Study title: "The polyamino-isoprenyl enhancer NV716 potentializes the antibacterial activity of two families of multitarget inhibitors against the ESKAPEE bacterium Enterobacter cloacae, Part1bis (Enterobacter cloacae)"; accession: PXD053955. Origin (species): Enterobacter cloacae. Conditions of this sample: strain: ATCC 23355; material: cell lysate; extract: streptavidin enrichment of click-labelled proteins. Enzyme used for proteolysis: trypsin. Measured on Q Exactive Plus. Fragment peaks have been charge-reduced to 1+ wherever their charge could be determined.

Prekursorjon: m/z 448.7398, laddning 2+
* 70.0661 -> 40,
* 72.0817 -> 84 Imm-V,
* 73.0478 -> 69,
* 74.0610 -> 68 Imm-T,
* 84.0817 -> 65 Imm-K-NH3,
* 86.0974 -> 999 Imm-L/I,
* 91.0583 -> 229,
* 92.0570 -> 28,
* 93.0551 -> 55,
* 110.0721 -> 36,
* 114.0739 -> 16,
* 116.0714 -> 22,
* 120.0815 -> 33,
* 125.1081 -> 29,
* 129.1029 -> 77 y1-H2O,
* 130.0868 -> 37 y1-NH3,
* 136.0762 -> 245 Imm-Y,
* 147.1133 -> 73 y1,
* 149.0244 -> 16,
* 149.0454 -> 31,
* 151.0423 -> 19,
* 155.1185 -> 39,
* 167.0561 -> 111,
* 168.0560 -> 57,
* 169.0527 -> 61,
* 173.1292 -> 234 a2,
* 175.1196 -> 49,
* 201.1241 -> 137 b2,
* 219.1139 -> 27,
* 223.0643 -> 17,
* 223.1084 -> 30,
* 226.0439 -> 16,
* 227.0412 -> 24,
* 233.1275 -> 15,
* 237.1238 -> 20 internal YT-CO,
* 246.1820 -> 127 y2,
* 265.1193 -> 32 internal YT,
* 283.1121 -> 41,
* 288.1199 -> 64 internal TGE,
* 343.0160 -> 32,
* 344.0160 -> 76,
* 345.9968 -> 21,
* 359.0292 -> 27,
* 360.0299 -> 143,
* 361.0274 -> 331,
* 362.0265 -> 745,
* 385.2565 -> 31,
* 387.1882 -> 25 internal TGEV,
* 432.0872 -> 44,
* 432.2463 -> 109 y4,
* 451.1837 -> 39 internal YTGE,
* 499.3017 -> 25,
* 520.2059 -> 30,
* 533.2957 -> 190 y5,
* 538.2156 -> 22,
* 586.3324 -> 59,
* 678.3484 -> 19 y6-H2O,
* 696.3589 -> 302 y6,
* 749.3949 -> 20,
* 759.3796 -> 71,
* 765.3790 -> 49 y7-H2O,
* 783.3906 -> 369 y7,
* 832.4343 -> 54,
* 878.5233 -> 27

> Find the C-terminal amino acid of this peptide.
The residue is lysine (K).

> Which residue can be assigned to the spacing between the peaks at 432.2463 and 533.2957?
Observed difference: 101.0494. Matching residue: threonine (T). Residue mass: 101.0477.

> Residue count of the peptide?
It contains 8 residues.

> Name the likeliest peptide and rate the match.
LSYTGEVK (confident, 99%)

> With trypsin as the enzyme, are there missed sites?
Zero.

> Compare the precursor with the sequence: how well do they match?
The error is -0.1 ppm, given a calculated m/z of 448.7398.

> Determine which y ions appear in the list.
y1, y2, y4, y5, y6 and y7.